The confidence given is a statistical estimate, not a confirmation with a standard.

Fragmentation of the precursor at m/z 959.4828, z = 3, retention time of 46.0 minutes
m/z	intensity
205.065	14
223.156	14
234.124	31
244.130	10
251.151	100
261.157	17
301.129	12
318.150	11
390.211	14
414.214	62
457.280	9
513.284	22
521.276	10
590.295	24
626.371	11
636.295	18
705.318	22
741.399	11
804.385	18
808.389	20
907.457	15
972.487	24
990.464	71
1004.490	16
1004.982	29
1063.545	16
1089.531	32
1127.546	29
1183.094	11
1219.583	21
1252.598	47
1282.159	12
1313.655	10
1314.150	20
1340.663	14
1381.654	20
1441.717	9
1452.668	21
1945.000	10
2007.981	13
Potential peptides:
- IHYVLDKPPEGWTGGVGYVTADM(ox)INK: 99%
Molecular formula: C131H198N32O39S
Monoisotopic mass: 2875.4215 Da
Bond coverage: 14 of 25
Source protein: NADH-cytochrome b5 reductase (FUG_LOCUS245042, A0A2H3FXS3)
Fragment annotation: 261.157: y2; 521.276: y4; 636.295: y5; 808.389: y7; 907.457: y8; 1127.546: y10; 1340.663: y13; 1441.717: y14; 2007.981: y19; 1004.490: y19++; 1313.655: y24++; 251.151: b2; 414.214: b3; 513.284: b4; 626.371: b5; 741.399: b6; 244.130: y2-NH3; 457.280: y4-CH4SO; 1063.545: y10-CH4SO; 972.487: y19-CH4SO++; 223.156: a2; 301.129: int(HY); 1314.150: y24++ iso1

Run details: Sample: Fusarium graminearum. The proteins were cleaved with trypsin. Note that the instrument was Q Exactive.